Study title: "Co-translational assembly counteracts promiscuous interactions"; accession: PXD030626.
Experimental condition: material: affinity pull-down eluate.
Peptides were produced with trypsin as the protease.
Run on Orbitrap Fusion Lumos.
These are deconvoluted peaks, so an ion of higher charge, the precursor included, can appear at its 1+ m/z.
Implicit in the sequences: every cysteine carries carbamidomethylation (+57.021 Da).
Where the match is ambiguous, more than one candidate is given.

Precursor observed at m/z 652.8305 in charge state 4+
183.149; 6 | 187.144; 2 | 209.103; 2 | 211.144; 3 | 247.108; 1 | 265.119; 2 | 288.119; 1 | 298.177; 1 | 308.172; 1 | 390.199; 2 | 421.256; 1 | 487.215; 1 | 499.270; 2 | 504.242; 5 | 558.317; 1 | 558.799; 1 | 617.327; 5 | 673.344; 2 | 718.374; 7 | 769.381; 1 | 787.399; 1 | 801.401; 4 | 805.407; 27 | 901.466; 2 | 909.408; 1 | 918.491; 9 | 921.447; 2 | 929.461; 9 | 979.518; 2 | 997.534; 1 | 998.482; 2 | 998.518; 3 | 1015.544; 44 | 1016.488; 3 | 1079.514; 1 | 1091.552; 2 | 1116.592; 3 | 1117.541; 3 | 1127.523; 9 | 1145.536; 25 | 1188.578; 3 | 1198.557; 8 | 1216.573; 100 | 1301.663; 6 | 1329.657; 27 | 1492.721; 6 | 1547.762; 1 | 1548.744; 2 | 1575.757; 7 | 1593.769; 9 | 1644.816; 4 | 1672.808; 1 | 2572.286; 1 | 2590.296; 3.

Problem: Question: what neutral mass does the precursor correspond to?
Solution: 2607.293 Da, obtained as 4 × (m/z − 1.00728).

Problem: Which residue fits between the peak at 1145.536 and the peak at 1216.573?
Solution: The gap amounts to 71.037; the matching residue is alanine (A) at residue mass 71.037.

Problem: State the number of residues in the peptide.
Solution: Peptide length = 23 residues.

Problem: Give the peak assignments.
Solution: 390.199 [y3]; 504.242 [y4]; 617.327 [y5]; 718.374 [y6]; 805.407 [y7]; 918.491 [y8]; 1015.544 [y9]; 1116.592 [y10]; 558.799 [y10++]; 209.103 [b2]; 308.172 [b3]; 421.256 [b4]; 558.317 [b5]; 673.344 [b6]; 801.401 [b7]; 929.461 [b8]; 1016.488 [b9]; 1145.536 [b10]; 1216.573 [b11]; 1329.657 [b12]; 1492.721 [b13]; 1593.769 [b14]; 487.215 [y4-NH3]; 787.399 [y7-H2O]; 901.466 [y8-NH3]; 997.534 [y9-H2O]; 998.518 [y9-NH3]; 499.270 [y9-H2O++]; 998.482 [b9-H2O]; 1127.523 [b10-H2O]; 1198.557 [b11-H2O]; 1575.757 [b14-H2O]; 1672.808 [b15-H2O]; 1117.541 [a10]; 1188.578 [a11]; 1301.663 [a12]; 183.149 [internal PL-CO]; 211.144 [internal PL]; 247.108 [internal YT-H2O]; 265.119 [internal YT]; 288.119 [internal SEA]; 298.177 [internal PLS]

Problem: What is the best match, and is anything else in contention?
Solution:
  HAVLHDQQSEAIYTPLSTLNNEK [very high, 99%]

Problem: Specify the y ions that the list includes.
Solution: y3, y4, y5, y6, y7, y8, y9 and y10.

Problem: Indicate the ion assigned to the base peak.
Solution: The peak at m/z 1216.573 is the ion b11, which here means the first 11 residues (HAVLHDQQSEA), charge 1+.

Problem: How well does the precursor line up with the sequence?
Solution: The error is 0.0 ppm, given a calculated m/z of 652.8305.